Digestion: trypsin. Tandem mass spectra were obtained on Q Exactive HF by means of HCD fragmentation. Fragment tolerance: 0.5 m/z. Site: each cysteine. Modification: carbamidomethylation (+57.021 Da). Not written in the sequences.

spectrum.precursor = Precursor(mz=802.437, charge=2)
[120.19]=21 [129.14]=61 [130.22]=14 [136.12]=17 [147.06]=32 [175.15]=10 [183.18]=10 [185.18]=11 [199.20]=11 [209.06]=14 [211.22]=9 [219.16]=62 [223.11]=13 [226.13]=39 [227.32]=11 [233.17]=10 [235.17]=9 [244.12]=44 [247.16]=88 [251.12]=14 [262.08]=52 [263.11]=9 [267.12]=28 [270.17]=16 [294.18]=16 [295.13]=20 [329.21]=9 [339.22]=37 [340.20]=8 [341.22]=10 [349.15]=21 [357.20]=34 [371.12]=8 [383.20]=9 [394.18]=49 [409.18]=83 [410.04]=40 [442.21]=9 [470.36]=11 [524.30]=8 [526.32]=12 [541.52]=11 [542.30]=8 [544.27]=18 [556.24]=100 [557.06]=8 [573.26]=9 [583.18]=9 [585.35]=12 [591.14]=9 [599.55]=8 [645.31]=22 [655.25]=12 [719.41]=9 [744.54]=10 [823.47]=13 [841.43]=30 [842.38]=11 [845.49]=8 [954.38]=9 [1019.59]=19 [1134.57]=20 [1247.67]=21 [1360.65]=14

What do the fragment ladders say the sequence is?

The precursor's neutral mass is 1602.859 Da, given m/z 802.437 and charge 2+.

y ladder from the C-terminus, baseline water + proton = 19.018:
y1 147.06: +128.04 = K/Q
y2 294.18: +147.12 = F
y4 544.27: +250.09 = possibly H + L/I, or S + Y (order not shown)
y5 645.31: +101.04 = T
y6 744.54: +99.23 = V
y7 845.49: +100.95 = T
y9 1019.59: +174.10 = a mass that would fit S + S
y10 1134.57: +114.98 = D
y11 1247.67: +113.10 = L/I
y12 1360.65: +112.98 = L/I
Whole peptide (MH+) minus the last y ion: 243.22 = possibly D + K/Q, or E + N, or G + W, or R + S (order not shown)

b ions read from the N-terminal end; the starting point is a proton (1.007):
b2 244.12: +243.11 = possibly D + K/Q, or E + N, or G + W, or R + S (order not shown)
b3 357.20: +113.08 = L/I
b4 470.36: +113.16 = L/I
b5 585.35: +114.99 = D

These singly charged ions give only part of the sequence: <gap 243.11>LLD<gap 174.10>TVT<gap 250.09>F(K/Q). I and L are not distinguished.

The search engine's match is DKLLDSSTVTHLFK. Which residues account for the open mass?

243.11: DK, 243.122 by calculation
174.10: SS, 174.064 by calculation
250.09: HL, 250.143 by calculation
Peptide mass: 1602.862 Da (calculated).

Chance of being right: 99%
Explained peaks: 147.06: y1+, 294.18: y2+, 544.27: y4+, 645.31: y5+, 744.54: y6+, 845.49: y7+, 1019.59: y9+, 1134.57: y10+, 1247.67: y11+, 1360.65: y12+, 244.12: b2+, 357.20: b3+, 470.36: b4+, 585.35: b5+, 599.55: b11++, 129.14: y1-H2O+, 526.32: y4-H2O+, 226.13: b2-H2O+, 339.22: b3-H2O+, 655.25: b6-NH3+, 329.21: a3+, 442.21: a4+, 120.19: immonium F